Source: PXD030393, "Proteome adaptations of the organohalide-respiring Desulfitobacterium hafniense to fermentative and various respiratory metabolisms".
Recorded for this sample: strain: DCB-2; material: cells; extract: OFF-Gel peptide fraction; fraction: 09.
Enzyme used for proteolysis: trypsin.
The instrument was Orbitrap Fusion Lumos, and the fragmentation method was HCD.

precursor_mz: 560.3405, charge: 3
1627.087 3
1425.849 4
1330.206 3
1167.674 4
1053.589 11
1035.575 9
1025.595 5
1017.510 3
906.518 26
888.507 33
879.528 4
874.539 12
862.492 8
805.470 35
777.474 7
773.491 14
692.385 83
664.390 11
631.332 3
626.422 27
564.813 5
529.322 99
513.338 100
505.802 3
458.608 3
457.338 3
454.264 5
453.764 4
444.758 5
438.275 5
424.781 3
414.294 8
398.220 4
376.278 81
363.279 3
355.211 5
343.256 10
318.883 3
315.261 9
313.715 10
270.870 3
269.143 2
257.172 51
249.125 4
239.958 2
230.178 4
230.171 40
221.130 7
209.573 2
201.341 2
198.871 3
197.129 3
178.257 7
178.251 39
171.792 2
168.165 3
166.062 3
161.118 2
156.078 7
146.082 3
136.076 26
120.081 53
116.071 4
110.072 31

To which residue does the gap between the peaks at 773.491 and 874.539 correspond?
gap=101.048; residue=threonine (T); residue mass=101.048

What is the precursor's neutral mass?
1678.000 Da [(m/z − 1.00728) × 3].

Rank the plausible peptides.
[TMT6plex]-IADYITFIHK[TMT6plex], probability 99%

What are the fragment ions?
ion	m/z
y2	513.34
b3	529.32
b4	692.39
y1	376.28
immonium F	120.08
y2^2	257.17
intact tag	230.17
b5	805.47
b6-H2O	888.51
immonium H	110.07
y3	626.42
immonium Y	136.08
b6	906.52
y4	773.49
y5	874.54
b7	1053.59
a4	664.39
b1	343.26
y3^2	313.72
a1	315.26
b7-H2O	1035.58
b2	414.29
a5	777.47
internal TF-CO	221.13
a7	1025.60
internal TF	249.13
internal FIH	398.22

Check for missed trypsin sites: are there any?
Missed cleavages: none.

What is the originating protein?
ABC transporter related (Dhaf_2276, B8FSU6), residues 196 to 205.

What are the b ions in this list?
b1, b2, b3, b4, b5, b6 and b7.